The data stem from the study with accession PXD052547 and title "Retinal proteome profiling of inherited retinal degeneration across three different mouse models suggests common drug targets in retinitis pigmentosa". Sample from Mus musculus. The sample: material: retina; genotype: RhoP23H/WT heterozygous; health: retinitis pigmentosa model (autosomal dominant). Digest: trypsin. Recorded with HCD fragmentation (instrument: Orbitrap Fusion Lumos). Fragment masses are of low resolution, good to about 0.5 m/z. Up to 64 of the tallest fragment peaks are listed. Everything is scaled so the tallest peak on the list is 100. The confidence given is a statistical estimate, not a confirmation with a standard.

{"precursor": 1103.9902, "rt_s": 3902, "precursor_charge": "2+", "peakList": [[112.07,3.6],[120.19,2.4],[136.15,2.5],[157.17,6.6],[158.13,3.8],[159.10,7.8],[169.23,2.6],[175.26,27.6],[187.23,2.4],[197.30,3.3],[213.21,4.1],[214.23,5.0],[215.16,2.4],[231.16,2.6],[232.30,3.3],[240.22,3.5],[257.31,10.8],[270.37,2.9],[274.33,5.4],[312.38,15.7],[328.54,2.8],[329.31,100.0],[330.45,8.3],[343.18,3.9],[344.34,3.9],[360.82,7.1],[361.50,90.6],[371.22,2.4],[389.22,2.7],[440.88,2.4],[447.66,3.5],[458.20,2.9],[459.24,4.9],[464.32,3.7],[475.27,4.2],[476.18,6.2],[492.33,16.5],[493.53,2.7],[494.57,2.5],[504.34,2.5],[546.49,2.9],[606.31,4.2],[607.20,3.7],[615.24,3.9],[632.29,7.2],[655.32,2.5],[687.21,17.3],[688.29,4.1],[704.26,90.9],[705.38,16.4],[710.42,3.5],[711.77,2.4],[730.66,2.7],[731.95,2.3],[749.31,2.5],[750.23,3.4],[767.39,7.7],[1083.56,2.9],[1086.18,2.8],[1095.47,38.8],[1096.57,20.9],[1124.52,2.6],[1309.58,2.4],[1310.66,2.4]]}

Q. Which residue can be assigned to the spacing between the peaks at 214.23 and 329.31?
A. Peak-to-peak difference 115.08; matches aspartate (D), residue mass 115.03.

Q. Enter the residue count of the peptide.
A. 18 amino acid residues.

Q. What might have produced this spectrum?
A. RGDYPDYQQWMGFSDSVR
Reliability: 99%

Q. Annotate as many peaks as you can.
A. 120.19 is imm F | 136.15 is imm Y | 157.17 is y1-H2O | 159.10 is imm W | 175.26 is y1 | 197.30 is b2-NH3 | 214.23 is b2 | 257.31 is y2-NH3 | 274.33 is y2 | 312.38 is b3-NH3 | 329.31 is b3 | 344.34 is y3-NH3 | 361.50 is y3 | 459.24 is y4-NH3 | 464.32 is a4 | 475.27 is b4-NH3 | 476.18 is y4 | 492.33 is b4 | 493.53 is b4 isotope | 546.49 is y5-NH3 | 687.21 is b6-NH3 | 688.29 is b6-NH3 isotope | 704.26 is b6 | 705.38 is b6 isotope | 710.42 is y6 | 767.39 is y7 | 1095.47 is p-H2O++ | 1309.58 is b10 | 1310.66 is b10 isotope

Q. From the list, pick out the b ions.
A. b2, b3, b4, b6 and b10.

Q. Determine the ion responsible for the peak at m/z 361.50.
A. The ion y3 gives the peak at m/z 361.50; it corresponds to the last 3 residues (SVR), charge 1+.

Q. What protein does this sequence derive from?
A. Gamma-crystallin F (Crygf, Q9CXV3), residues 60 to 77 (not unique: other genes encoding it, 2).